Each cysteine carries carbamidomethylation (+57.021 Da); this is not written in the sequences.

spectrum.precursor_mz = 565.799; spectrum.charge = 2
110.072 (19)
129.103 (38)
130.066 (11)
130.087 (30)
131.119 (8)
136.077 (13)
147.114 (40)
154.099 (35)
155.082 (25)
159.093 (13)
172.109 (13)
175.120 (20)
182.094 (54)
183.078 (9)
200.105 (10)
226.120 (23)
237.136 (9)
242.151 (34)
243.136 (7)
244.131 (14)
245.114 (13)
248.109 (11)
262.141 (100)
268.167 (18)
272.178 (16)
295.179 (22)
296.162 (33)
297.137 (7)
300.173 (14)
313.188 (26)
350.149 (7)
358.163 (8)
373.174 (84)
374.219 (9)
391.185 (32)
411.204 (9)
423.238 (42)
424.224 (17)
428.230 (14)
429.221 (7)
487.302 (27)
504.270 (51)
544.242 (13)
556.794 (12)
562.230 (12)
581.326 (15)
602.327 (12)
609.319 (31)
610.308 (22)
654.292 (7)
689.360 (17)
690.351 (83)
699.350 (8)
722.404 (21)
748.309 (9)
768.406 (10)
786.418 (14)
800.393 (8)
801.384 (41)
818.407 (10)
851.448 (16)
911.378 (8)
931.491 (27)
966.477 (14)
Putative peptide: QALQWLEDK
Match probability: 99%
Formula: C51H79N13O16 | Monoisotopic mass: 1129.5768 Da | Share of listed intensity explained: 74% | Neutral mass: 1129.583 Da
Peak annotations: 129.103 y1-H2O | 130.087 y1-NH3 | 147.114 y1 | 159.093 immonium W | 172.109 a2 | 182.094 b2-H2O | 183.078 b2-NH3 | 200.105 b2 | 242.151 LQ internal | 243.136 LE internal | 244.131 y2-H2O | 245.114 y2-NH3 | 262.141 y2 | 272.178 WL-CO internal | 295.179 b3-H2O | 296.162 b3-NH3 | 300.173 WL internal | 313.188 b3 | 358.163 LED internal | 373.174 y3-H2O | 391.185 y3 | 423.238 b4-H2O | 424.224 b4-NH3 | 428.230 LQW internal | 504.270 y4 | 544.242 WLED internal | 556.794 p-H2O++ | 609.319 b5-H2O | 610.308 b5-NH3 | 690.351 y5 | 722.404 b6-H2O | 800.393 y6-H2O | 801.384 y6-NH3 | 818.407 y6 | 851.448 b7-H2O | 931.491 y7 | 966.477 b8-H2O

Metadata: The sample was prepared from Homo sapiens. Fragmentation was carried out by HCD.